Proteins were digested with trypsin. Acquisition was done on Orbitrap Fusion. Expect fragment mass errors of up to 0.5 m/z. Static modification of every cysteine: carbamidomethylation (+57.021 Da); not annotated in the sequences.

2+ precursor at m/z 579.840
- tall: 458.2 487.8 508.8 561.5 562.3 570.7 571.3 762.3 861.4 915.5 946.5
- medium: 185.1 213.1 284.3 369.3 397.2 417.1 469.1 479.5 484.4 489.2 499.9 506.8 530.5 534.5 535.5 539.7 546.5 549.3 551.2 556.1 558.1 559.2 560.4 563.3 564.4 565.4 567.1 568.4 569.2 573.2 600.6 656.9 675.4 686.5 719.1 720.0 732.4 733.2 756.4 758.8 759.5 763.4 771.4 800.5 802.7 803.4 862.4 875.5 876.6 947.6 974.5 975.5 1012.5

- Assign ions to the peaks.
  570.7 is parent-H2O++; 946.5 is y10; 762.3 is y8; 947.6 is y10 isotope; 763.4 is y8 isotope; 484.4 is b5; 284.3 is b3; 875.5 is y9; 771.4 is b8; 530.5 is y11++; 213.1 is b2; 185.1 is a2; 397.2 is b4; 675.4 is y7; 1012.5 is b11; 876.6 is y9 isotope; 369.3 is a4; 489.2 is y5; 800.5 is a9

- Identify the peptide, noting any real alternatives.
  VIAISDATGAIK (99%)

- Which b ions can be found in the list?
  b2, b3, b4, b5, b8 and b11.